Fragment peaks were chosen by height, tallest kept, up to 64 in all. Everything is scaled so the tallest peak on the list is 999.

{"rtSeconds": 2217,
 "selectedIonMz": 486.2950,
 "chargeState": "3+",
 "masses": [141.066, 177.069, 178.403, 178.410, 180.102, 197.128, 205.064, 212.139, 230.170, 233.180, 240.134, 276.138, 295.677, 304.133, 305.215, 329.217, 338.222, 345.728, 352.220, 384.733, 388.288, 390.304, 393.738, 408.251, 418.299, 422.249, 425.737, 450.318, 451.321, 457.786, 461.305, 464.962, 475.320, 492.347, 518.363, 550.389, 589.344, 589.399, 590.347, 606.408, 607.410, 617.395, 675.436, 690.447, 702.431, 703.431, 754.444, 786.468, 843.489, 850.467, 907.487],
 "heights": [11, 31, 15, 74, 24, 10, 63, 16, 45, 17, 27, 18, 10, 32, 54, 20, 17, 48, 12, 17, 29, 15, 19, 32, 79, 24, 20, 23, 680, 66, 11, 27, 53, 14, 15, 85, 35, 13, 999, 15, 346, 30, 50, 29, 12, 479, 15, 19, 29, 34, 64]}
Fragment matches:
451.321  y1
550.389  y2
607.410  y3
754.444  y4
418.299  b1
475.320  b2
590.347  b3
703.431  b4
850.467  b5
907.487  b6
589.399  y3-H2O
690.447  y4-CH4SO
786.468  b5-CH4SO
843.489  b6-CH4SO
390.304  a1
675.436  a4
464.962  parent-CH4SO^3+
177.069  internal M(+15.99)G-CO
205.064  internal M(+15.99)G
304.133  internal M(+15.99)GV
305.215  whole tag
Interpretation: (+304.21)-LGDIM(+15.99)GVK(+304.21) [firm, 99%]
Monoisotopic mass: 1455.8616 Da
Precursor mass error: +1.1 ppm
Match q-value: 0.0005
Species: Homo sapiens
Residues the ladder does not order: none

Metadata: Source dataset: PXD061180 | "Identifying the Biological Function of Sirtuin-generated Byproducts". Species: Homo sapiens. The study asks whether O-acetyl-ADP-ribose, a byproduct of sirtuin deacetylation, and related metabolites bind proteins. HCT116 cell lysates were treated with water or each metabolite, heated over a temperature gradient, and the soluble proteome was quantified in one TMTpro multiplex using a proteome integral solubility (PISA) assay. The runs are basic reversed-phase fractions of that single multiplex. Sample details: strain: HCT116; material: cell lysate; extract: soluble fraction after 48-58 °C heat gradient; multiplexed treatments: water control, O-acetyl-ADP-ribose, ADP-ribose, nicotinamide, NAD, AMP (1 mM each). Digest: trypsin. Spectra were acquired by HCD fragmentation; the instrument was Orbitrap Fusion Lumos.